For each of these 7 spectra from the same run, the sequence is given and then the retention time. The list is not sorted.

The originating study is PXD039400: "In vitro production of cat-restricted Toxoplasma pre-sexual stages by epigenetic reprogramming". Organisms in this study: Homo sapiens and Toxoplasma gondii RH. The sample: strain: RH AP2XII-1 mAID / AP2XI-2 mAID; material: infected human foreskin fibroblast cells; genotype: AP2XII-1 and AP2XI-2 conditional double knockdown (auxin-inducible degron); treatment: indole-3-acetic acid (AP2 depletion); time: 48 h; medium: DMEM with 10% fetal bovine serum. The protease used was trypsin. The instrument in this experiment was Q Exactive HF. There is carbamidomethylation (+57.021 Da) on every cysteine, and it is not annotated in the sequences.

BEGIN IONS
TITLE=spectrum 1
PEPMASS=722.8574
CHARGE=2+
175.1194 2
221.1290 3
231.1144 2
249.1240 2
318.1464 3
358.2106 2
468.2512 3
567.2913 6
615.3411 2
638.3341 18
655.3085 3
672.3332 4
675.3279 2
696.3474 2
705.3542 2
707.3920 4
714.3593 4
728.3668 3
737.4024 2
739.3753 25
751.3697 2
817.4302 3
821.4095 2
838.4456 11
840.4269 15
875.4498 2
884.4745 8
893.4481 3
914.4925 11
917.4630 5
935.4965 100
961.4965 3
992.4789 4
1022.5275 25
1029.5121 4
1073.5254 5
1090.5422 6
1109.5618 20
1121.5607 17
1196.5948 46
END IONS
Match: FTSSSPVTASAAYR
Probability correct: 0.99
Fragment matches: y1 at 175.1194, a2 at 221.1290, b2-18 at 231.1144, b2 at 249.1240, b3-18 at 318.1464, y9^2 at 468.2512, y5 at 567.2913, y7 at 739.3753, y8-17 at 821.4095, y8 at 838.4456, y9 at 935.4965, y10 at 1022.5275, y11 at 1109.5618, y12 at 1196.5948
tR = 55.5 min

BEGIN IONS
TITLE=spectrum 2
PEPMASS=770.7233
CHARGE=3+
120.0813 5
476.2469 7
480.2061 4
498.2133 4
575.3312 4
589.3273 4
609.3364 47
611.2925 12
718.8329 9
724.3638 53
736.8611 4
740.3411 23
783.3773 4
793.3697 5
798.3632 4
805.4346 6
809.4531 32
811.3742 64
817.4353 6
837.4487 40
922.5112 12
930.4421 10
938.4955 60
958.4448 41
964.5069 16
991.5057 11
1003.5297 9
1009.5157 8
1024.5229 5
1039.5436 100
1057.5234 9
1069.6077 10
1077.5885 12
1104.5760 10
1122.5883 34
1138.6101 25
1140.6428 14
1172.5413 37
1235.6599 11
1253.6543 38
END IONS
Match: CHSLIEAFVDVTTLDGYTLR
Probability correct: 0.99
Fragment matches: Imm-F at 120.0813, b4-18 at 480.2061, b4 at 498.2133, y5 at 609.3364, b5 at 611.2925, y6 at 724.3638, b6 at 740.3411, b7-18 at 793.3697, b7 at 811.3742, y7 at 837.4487, y8 at 938.4955, b8 at 958.4448, y9 at 1039.5436, b9 at 1057.5234, y10 at 1138.6101, b10 at 1172.5413
tR = 335.9 min

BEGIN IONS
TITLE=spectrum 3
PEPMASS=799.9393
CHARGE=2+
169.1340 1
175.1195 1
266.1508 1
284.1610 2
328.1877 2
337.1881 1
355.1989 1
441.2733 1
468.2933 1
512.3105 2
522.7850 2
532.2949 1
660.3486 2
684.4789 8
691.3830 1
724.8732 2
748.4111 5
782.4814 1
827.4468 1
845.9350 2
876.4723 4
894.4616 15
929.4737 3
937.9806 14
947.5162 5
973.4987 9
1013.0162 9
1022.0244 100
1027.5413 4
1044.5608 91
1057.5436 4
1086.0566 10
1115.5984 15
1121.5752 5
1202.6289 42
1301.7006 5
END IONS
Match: LSPVSAPAQGFALGQR
Probability correct: 0.99
Fragment matches: y1 at 175.1195, int. SPV-18 at 266.1508, int. SPV at 284.1610, int. PVSA at 355.1989, y10^2 at 522.7850, y7 at 748.4111, y8 at 876.4723, y9 at 947.5162, y10-17 at 1027.5413, y10 at 1044.5608, y11 at 1115.5984, y12 at 1202.6289, y13 at 1301.7006
tR = 105.0 min

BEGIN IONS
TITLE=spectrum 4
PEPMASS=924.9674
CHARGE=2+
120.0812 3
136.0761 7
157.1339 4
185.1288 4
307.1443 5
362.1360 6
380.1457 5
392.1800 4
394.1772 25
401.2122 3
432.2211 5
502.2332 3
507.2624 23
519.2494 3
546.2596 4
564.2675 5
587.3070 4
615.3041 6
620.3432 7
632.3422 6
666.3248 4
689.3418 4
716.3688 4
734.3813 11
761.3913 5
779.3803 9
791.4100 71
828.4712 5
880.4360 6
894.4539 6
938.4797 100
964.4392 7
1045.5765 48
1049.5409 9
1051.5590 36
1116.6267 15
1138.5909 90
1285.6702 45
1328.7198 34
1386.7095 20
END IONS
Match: ALYDTFSLFGNILSCK
Probability correct: 0.99
Fragment matches: Imm-F at 120.0812, Imm-Y at 136.0761, a2 at 157.1339, b2 at 185.1288, y2 at 307.1443, int. YDT-18 at 362.1360, int. YDT at 380.1457, int. LYD at 392.1800, y3 at 394.1772, y4 at 507.2624, b5-18 at 546.2596, b5 at 564.2675, y5 at 620.3432, y6-18 at 716.3688, y6 at 734.3813, y7 at 791.4100, y15-18^2 at 880.4360, y8 at 938.4797, y9 at 1051.5590, y10 at 1138.5909, y11 at 1285.6702, y12 at 1386.7095
tR = 320.6 min

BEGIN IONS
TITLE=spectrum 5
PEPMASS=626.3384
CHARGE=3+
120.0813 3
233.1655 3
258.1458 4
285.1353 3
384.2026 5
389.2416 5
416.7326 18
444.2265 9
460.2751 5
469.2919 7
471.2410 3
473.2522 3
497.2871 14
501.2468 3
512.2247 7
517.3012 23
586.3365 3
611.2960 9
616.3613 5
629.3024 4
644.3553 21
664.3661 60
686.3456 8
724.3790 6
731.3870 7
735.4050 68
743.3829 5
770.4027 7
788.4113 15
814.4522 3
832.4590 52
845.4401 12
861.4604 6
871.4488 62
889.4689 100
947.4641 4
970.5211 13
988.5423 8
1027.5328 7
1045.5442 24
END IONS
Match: FIVHFSGTVGPAFGAIEK
Probability correct: 0.99
Fragment matches: Imm-F at 120.0813, a2 at 233.1655, y2-18 at 258.1458, int. HF at 285.1353, int. VHF at 384.2026, y3 at 389.2416, y8^2 at 416.7326, int. PAFGA at 444.2265, y4 at 460.2751, a4 at 469.2919, b4 at 497.2871, y5 at 517.3012, a5 at 616.3613, b5 at 644.3553, y6 at 664.3661, b6 at 731.3870, y7 at 735.4050, b7-18 at 770.4027, b7 at 788.4113, y8-18 at 814.4522, y8 at 832.4590, a8 at 861.4604, b8-18 at 871.4488, b8 at 889.4689, b9-18 at 970.5211, b9 at 988.5423, b10-18 at 1027.5328, b10 at 1045.5442
tR = 195.1 min

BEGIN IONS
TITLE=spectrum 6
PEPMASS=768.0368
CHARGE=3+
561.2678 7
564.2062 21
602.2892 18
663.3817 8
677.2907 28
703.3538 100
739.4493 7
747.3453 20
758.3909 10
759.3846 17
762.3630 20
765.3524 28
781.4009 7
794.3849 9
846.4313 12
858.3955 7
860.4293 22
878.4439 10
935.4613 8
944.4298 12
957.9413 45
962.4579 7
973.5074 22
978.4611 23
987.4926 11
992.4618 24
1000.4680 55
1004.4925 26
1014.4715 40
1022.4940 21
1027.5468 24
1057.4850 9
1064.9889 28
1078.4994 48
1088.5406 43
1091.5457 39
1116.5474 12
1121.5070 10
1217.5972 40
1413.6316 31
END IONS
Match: RCWVYLGSFEDDRETLQK
Probability correct: 0.99
Fragment matches: b4 at 602.2892, b5-18 at 747.3453, prec-17^3 at 762.3630, b5 at 765.3524, b6-18 at 860.4293, b6 at 878.4439, b7 at 935.4613, b15^2 at 957.9413, y8 at 1004.4925, b16^2 at 1014.4715, b8 at 1022.4940, y17-17^2 at 1064.9889, b17^2 at 1078.4994, b11 at 1413.6316
tR = 139.4 min

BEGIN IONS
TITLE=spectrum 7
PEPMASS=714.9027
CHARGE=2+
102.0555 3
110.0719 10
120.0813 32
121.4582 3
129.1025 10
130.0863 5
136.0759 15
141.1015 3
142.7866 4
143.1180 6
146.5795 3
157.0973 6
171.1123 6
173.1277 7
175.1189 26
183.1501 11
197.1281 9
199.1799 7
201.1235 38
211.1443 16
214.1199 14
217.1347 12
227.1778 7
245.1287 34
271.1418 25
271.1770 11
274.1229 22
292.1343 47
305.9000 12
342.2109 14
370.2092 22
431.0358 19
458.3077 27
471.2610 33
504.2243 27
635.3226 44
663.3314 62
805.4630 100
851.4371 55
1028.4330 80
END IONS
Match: GVNVTPLLPFVCL
Probability correct: 0.99
Fragment matches: Imm-F at 120.0813, a2 at 129.1025, b2 at 157.0973, b3 at 271.1418, y2-18 at 274.1229, y2 at 292.1343, b4 at 370.2092, b5 at 471.2610, y5 at 635.3226
tR = 344.6 min